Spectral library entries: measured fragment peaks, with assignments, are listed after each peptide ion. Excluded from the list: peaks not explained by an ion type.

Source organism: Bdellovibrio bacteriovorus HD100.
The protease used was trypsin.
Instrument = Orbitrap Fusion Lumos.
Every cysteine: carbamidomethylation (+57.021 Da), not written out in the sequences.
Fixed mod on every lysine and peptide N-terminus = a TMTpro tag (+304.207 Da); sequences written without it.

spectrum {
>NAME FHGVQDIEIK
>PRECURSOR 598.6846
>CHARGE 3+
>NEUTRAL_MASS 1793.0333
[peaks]
m/z=244.092 ab=8 ann=int(QD)
m/z=295.174 ab=29 ann=b2(2+)
m/z=305.214 ab=5 ann=tag ion
m/z=323.685 ab=71 ann=b3(2+)
m/z=373.219 ab=20 ann=b4(2+)
m/z=424.288 ab=4 ann=a1
m/z=437.249 ab=20 ann=b5(2+)
m/z=451.320 ab=52 ann=y1
m/z=452.284 ab=25 ann=b1
m/z=486.251 ab=8 ann=b6-NH3(2+)
m/z=494.762 ab=100 ann=b6(2+)
m/z=551.303 ab=5 ann=b7(2+)
m/z=561.349 ab=5 ann=a2
m/z=564.404 ab=33 ann=y2
m/z=589.342 ab=16 ann=b2
m/z=615.824 ab=7 ann=b8(2+)
m/z=646.363 ab=19 ann=b3
m/z=675.436 ab=6 ann=y3-H2O
m/z=693.447 ab=29 ann=y3
m/z=717.437 ab=5 ann=a4
m/z=745.432 ab=14 ann=b4
m/z=806.530 ab=10 ann=y4
m/z=921.557 ab=10 ann=y5
m/z=988.518 ab=6 ann=b6
m/z=1049.611 ab=3 ann=y6
}
Probability: 0.99

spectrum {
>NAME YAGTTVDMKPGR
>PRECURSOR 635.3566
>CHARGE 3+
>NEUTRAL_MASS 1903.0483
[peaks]
m/z=305.214 ab=31 ann=tag ion
m/z=312.166 ab=19 ann=y3-NH3
m/z=329.193 ab=47 ann=y3
m/z=446.771 ab=100 ann=y5(2+)
m/z=468.277 ab=34 ann=b1
m/z=539.314 ab=18 ann=b2
m/z=629.352 ab=15 ann=prec-H2O(3+)
m/z=679.374 ab=17 ann=b4-H2O
m/z=718.896 ab=19 ann=y11(2+)
m/z=788.435 ab=22 ann=b9(2+)
m/z=798.433 ab=15 ann=b5
m/z=892.536 ab=28 ann=y5
m/z=1007.561 ab=19 ann=y6
m/z=1012.525 ab=50 ann=b7
m/z=1106.628 ab=13 ann=y7
m/z=1207.680 ab=13 ann=y8
m/z=1365.745 ab=28 ann=y10
m/z=1436.785 ab=29 ann=y11
}
Probability: 0.99

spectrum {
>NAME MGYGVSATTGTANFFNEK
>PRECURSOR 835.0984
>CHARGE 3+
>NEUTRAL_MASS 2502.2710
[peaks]
m/z=262.118 ab=12 ann=int(NF)
m/z=305.214 ab=22 ann=tag ion
m/z=436.255 ab=23 ann=b1
m/z=451.320 ab=94 ann=y1
m/z=493.275 ab=12 ann=b2
m/z=562.351 ab=11 ann=y2-H2O
m/z=580.363 ab=46 ann=y2
m/z=656.339 ab=39 ann=b3
m/z=677.383 ab=15 ann=y3-NH3
m/z=694.406 ab=100 ann=y3
m/z=713.362 ab=71 ann=b4
m/z=784.438 ab=20 ann=a5
m/z=812.429 ab=97 ann=b5
m/z=841.474 ab=82 ann=y4
m/z=881.453 ab=28 ann=b6-H2O
m/z=899.461 ab=53 ann=b6
m/z=952.489 ab=13 ann=b7-H2O
m/z=970.499 ab=49 ann=b7
m/z=988.541 ab=24 ann=y5
m/z=1053.533 ab=13 ann=b8-H2O
m/z=1071.548 ab=32 ann=b8
m/z=1102.585 ab=21 ann=y6
m/z=1173.617 ab=21 ann=y7
}
Probability: 0.99